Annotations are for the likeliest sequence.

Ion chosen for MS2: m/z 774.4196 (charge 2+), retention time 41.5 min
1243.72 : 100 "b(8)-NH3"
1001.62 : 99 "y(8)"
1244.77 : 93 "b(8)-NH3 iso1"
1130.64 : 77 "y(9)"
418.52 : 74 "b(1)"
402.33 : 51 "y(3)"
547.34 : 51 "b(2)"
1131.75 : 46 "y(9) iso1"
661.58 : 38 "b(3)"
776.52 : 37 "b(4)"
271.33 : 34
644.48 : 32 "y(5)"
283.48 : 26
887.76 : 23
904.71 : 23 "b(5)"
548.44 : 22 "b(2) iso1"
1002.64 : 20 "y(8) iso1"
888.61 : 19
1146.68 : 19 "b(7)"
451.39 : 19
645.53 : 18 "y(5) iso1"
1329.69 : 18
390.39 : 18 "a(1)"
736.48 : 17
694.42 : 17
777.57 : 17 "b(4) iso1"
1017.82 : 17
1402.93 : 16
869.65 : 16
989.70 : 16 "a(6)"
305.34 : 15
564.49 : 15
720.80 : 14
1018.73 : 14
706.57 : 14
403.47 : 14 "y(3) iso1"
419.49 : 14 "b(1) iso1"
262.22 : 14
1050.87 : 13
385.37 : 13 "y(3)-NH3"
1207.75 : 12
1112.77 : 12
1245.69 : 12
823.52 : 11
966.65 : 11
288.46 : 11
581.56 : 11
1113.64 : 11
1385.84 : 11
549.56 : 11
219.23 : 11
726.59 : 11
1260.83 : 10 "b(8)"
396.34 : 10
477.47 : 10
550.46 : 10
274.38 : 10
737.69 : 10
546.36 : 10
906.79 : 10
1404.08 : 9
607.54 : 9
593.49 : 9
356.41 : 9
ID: [iTRAQ8plex]-LENDQIENLR
Probability: 99%
Modified residues: an iTRAQ 8-plex tag on the N-terminus | Explained intensity: 62% | Bonds covered: 7 of 9 | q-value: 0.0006 | Measured neutral mass: 1546.825 Da

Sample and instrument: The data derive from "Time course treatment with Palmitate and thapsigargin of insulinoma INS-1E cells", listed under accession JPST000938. Sample from Rattus rattus. The sample: material: INS-1E insulinoma cells; strain: INS-1E. Peptides were generated by digestion with trypsin. Instrument used: LTQ Orbitrap Velos. Fragmentation used: CID. Fragment m/z values are accurate only to about 0.5.